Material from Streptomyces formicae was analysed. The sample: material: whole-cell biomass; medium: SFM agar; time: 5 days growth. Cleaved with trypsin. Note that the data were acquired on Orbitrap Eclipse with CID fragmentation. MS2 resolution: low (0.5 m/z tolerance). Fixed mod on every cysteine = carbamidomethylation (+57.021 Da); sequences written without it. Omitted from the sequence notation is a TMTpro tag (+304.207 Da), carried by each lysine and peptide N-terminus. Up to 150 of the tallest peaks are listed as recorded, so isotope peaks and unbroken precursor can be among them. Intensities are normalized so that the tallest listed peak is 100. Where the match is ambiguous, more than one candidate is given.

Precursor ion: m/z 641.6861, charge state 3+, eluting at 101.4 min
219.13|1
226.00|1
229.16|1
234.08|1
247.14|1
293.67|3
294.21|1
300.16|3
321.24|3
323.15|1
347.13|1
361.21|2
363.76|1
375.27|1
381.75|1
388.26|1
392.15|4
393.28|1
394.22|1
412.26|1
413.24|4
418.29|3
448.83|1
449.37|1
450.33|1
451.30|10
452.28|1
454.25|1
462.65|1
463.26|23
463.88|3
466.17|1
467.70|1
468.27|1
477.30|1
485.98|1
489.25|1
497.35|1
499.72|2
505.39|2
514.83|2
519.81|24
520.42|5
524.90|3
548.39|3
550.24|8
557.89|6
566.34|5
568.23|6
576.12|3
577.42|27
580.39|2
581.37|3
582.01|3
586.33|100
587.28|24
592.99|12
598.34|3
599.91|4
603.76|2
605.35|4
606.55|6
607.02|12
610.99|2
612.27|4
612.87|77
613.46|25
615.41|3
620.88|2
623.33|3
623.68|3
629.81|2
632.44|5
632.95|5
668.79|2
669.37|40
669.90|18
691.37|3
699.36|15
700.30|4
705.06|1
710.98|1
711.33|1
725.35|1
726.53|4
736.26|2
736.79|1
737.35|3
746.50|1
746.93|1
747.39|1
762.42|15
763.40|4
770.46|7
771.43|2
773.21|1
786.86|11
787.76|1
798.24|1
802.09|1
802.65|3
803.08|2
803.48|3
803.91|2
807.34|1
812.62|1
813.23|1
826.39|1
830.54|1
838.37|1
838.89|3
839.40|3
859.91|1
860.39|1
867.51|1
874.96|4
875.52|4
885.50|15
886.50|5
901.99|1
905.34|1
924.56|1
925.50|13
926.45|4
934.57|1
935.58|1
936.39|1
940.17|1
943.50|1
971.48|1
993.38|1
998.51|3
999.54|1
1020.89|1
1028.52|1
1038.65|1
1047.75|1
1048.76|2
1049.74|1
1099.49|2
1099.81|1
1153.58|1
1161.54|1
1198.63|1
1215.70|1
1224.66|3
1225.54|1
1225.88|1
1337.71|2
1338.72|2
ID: LSWAYLDALPQWR, firm
Molecular formula: C86[13C]7H136N20[15N]2O22 | Monoisotopic mass: 1922.0375 Da | Matched intensity: 60% | Cleavages seen: 11 of 12 | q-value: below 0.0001 | Measured neutral mass: 1922.036 Da | Order not shown by the fragments: P10-Q11
Interpreted peaks: 293.67 -> y4(2+), 361.21 -> y2, 418.29 -> b1, 463.26 -> b5(2+), 499.72 -> y8(2+), 505.39 -> b2, 519.81 -> b6(2+), 577.42 -> b7(2+), 581.37 -> y9(2+), 586.33 -> y4, 587.28 -> y4 iso1, 612.87 -> b8(2+), 669.37 -> b9(2+), 691.37 -> b3, 699.36 -> y5, 700.30 -> y5 iso1, 762.42 -> b4, 763.40 -> b4 iso1, 770.46 -> y6, 771.43 -> y6 iso1, 874.96 -> b12(2+), 885.50 -> y7, 886.50 -> y7 iso1, 925.50 -> b5, 926.45 -> b5 iso1, 998.51 -> y8, 999.54 -> y8 iso1, 1224.66 -> b8, 1225.54 -> b8 iso1, 1337.71 -> b9, 1338.72 -> b9 iso1